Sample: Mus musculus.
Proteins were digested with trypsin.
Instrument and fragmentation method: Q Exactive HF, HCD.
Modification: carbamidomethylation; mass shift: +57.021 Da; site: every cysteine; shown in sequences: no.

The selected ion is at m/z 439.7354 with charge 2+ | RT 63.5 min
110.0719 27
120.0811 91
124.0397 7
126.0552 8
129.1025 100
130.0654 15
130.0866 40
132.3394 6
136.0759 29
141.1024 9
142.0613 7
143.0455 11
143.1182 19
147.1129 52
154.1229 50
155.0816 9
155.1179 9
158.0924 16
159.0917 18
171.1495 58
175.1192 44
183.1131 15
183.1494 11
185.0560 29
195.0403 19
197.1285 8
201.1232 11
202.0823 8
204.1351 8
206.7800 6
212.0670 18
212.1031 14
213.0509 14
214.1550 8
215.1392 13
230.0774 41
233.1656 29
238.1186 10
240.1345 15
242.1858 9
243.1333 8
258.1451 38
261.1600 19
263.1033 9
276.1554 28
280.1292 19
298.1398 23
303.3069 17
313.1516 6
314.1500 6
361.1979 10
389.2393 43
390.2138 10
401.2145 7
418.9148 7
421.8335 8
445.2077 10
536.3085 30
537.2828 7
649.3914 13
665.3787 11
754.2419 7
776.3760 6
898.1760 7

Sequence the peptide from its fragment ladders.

In neutral form, the 2+ precursor at m/z 439.7354 has a mass of 877.456 Da.

Reading the y ions from the C-terminus, with water plus a proton (19.018) as the start:
y1 147.1129: +128.0951 = K
y2 276.1554: +129.0425 = E
y3 389.2393: +113.0839 = L/I
y4 536.3085: +147.0692 = F
y5 649.3914: +113.0829 = L/I
Step from the last y ion to MH+: 229.07 = a gap that may be D + N (this step gives no order)

So far the sequence reads [229.07 Da]LFLEK, with masses in place of the unread parts. L stands for leucine or isoleucine, which have the same mass.

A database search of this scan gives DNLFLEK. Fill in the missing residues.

- DN: calculated 229.070, observed 229.07
Peptide mass: 877.455 Da (calculated).

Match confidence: confident, 98%
Annotation: 129.1025 = y1-H2O | 120.0811 = imm F | 147.1129 = y1 | 389.2393 = y3 | 230.0774 = b2 | 130.0866 = y1-NH3 | 258.1451 = y2-H2O | 536.3085 = y4 | 276.1554 = y2 | 212.0670 = b2-H2O | 213.0509 = b2-NH3 | 649.3914 = y5 | 202.0823 = a2